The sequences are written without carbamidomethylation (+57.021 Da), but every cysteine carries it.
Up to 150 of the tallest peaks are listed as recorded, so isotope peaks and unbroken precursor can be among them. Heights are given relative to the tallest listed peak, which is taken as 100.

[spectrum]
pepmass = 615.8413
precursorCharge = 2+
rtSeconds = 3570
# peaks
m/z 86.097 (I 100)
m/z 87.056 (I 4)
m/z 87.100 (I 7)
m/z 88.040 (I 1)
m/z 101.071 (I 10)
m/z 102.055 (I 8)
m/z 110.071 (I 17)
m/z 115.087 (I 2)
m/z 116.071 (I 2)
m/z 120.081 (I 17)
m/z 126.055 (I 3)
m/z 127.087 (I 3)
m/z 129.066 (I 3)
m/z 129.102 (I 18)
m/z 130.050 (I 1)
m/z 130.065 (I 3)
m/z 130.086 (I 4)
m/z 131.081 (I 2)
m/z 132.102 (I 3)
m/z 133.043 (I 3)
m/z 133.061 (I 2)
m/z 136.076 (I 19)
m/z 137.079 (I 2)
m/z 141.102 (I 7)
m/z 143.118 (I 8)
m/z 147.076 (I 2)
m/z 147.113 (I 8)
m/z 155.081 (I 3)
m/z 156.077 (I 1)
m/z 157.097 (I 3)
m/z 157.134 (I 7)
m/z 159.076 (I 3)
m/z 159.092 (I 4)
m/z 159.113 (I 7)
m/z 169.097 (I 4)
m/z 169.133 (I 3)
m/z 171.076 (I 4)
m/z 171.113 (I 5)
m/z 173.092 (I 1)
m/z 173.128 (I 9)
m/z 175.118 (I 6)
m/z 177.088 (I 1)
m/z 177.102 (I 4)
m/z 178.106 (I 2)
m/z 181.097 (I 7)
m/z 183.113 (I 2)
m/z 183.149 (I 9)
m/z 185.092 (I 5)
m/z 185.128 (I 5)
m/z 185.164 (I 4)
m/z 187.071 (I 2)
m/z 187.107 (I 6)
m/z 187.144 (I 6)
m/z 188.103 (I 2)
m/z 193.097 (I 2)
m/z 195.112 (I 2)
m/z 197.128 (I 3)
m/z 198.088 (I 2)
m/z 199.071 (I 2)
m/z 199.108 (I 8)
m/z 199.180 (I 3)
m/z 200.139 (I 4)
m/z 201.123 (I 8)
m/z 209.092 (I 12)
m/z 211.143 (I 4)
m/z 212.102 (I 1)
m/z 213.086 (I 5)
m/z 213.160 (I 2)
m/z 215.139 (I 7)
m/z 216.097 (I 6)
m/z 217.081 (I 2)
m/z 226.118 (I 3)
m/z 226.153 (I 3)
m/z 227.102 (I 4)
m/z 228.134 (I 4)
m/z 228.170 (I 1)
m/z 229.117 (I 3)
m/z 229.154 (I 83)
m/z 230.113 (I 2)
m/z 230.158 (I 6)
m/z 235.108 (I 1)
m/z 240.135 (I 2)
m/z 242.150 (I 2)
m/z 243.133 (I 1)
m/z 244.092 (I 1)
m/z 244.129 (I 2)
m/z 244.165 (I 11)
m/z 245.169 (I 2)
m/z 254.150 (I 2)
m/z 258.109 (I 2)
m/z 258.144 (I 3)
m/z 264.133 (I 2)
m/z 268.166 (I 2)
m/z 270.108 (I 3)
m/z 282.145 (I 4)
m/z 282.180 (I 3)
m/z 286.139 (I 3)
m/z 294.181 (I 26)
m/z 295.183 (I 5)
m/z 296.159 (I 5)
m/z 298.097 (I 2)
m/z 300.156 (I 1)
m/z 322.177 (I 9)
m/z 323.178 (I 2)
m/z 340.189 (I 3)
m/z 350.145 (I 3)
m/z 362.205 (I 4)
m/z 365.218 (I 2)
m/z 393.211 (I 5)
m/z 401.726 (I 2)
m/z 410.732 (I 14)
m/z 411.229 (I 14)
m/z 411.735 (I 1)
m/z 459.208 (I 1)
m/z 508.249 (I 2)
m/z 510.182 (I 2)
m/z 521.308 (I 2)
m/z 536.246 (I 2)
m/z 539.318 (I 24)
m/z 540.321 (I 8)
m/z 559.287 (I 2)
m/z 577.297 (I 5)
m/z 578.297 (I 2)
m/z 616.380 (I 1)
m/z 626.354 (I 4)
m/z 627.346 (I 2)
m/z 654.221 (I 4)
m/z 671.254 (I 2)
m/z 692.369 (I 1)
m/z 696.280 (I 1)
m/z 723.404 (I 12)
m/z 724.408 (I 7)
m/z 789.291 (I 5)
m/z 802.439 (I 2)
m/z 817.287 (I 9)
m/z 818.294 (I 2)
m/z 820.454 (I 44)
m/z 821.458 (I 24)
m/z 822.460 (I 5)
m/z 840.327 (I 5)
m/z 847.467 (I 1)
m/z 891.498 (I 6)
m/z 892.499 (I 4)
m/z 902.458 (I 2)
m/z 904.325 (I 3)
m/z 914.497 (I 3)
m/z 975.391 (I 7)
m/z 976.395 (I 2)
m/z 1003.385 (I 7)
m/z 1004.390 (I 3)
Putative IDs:
1. EPIAPPSPPTPK	99%
Mods: none
Mass error: +2.0 ppm
Explained intensity: 42%
Precursor neutral mass: 1229.668 Da
Residues the ladder does not order: E1-P2, P8-T10
Matched peaks: 86.10 imm. L/I, 820.45 y8, 539.32 y5, 821.46 y8 13C, 129.10 y1-H2O, 410.73 y8 2+, 723.40 y7, 209.09 b2-H2O, 244.17 y2, 322.18 b3-H2O, 147.11 y1, 199.11 a2, 102.06 a1, 540.32 y5 13C, 724.41 y7 13C, 87.10 imm. L/I 13C, 891.50 y9, 577.30 int PPSPPT, 822.46 y8 13C2, 393.21 b4-H2O, 296.16 int PPT, 227.10 b2, 130.09 y1-NH3, 282.15 int PPS, 626.35 y6, 362.21 y7 2+, 892.50 y9 13C, 226.15 y2-H2O, 282.18 int PIA, 340.19 b3, 264.13 int PPS-H2O, 521.31 y5-H2O, 802.44 y8-H2O, 245.17 y2 13C, 323.18 b3-H2O 13C, 401.73 y8-H2O 2+, 578.30 int PPSPPT 13C, 692.37 b7

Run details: Sample: Danio rerio. Sample details: material: whole larvae; time: 6 days post fertilization. For digestion, trypsin was used. Recorded on Q Exactive.